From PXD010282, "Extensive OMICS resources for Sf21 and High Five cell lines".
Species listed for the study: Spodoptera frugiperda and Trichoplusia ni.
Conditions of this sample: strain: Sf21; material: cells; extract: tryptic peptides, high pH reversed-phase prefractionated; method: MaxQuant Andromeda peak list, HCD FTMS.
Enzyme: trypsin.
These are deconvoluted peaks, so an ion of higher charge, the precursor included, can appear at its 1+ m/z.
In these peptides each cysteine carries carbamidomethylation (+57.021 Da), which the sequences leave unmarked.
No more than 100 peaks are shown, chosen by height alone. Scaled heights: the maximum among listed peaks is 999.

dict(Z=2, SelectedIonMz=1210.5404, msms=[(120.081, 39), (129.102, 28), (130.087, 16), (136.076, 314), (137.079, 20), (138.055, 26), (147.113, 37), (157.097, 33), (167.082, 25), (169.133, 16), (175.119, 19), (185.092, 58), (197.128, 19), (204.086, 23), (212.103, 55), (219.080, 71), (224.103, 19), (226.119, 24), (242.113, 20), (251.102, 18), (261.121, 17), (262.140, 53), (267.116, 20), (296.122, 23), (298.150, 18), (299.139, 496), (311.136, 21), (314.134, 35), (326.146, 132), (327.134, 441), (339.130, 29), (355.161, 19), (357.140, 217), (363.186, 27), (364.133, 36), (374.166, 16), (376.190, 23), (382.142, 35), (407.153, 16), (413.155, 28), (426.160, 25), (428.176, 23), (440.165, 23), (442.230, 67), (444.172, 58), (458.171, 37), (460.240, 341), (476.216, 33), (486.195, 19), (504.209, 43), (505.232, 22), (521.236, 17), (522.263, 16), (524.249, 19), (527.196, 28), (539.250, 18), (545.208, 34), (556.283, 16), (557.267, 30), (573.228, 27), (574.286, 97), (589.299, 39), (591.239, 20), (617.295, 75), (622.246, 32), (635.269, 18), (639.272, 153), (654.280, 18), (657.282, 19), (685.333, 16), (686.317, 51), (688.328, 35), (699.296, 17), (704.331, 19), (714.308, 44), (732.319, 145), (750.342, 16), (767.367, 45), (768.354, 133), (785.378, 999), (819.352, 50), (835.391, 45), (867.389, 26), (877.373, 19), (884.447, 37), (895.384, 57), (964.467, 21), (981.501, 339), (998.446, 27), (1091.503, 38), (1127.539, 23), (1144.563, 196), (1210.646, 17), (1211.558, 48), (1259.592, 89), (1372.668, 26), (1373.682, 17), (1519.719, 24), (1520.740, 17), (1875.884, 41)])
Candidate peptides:
* YYMSPSGDFLDYPVPNNPTDK (near certain)
PTMs: none | Chemical formula: C110H154N24O36S | Theoretical neutral mass: 2419.0678 Da | Bond coverage: 15 of 20 | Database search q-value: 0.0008 | Precursor neutral mass: 2419.066 Da
Matched peaks: 785.378 -> y7 | 299.139 -> a2 | 327.134 -> b2 | 460.240 -> y4 | 981.501 -> y9 | 136.076 -> immonium Y | 357.140 -> int PSGD | 1144.563 -> y10 | 639.272 -> int PNNPTD | 768.354 -> y7-NH3 | 326.146 -> int PNN | 574.286 -> y5 | 1259.592 -> y11 | 617.295 -> int PSGDFL | 219.080 -> int MS | 442.230 -> y4-H2O | 185.092 -> int SP | 212.103 -> int PN | 262.140 -> y2 | 767.367 -> y7-H2O | 504.209 -> int PSGDF | 1875.884 -> y17 | 120.081 -> immonium F | 884.447 -> y8 | 147.113 -> y1 | 458.171 -> b3 | 364.133 -> int YMS-H2O | 382.142 -> int YMS | 688.328 -> y6 | 314.134 -> int PTD | 545.208 -> b4 | 157.097 -> int SP-CO | 527.196 -> b4-H2O | 129.102 -> y1-H2O | 363.186 -> y3 | 1372.668 -> y12 | 167.082 -> int SP-H2O | 1127.539 -> y10-NH3 | 376.190 -> int DFL | 440.165 -> b3-H2O | 296.122 -> int PTD-H2O | 428.176 -> int NPTD | 964.467 -> y9-NH3 | 242.113 -> int PSG | 137.079 -> immonium Y iso1 | 224.103 -> int PSG-H2O | 524.249 -> int PNNPT | 197.128 -> int PV | 539.250 -> int FLDY | 261.121 -> int YP | 1373.682 -> y12 iso1 | 169.133 -> int PV-CO | 130.087 -> y1-NH3 | 407.153 -> int SGDF